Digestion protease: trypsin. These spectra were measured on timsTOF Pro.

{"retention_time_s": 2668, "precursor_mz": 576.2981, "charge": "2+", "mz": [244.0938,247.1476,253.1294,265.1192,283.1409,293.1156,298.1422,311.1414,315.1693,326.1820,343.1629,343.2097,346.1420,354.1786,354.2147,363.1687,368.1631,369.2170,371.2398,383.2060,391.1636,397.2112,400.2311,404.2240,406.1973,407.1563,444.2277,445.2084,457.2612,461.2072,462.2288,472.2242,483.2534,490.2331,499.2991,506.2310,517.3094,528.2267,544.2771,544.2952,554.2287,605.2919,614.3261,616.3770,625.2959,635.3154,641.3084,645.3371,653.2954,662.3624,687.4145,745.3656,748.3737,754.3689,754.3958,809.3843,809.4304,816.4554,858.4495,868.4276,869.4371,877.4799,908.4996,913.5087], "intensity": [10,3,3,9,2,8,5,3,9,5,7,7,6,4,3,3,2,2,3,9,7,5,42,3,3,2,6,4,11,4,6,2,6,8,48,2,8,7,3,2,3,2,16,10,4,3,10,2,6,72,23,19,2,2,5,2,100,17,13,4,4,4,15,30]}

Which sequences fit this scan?
GGEVFYVGPAR
Assignment confidence: 99%

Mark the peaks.
b3 244.0938, int(FY) 311.1414, a4 315.1693, y3-NH3 326.1820, b4 343.1629, y3 343.2097, y4-NH3 383.2060, y4 400.2311, b5-H2O 472.2242, b5 490.2331, y5 499.2991, a6 625.2959, y6-NH3 645.3371, b6 653.2954, y6 662.3624, b8 809.3843, y7 809.4304, y8 908.4996

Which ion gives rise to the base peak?
m/z 809.4304 = y7; the last 7 residues (FYVGPAR), charge 1+.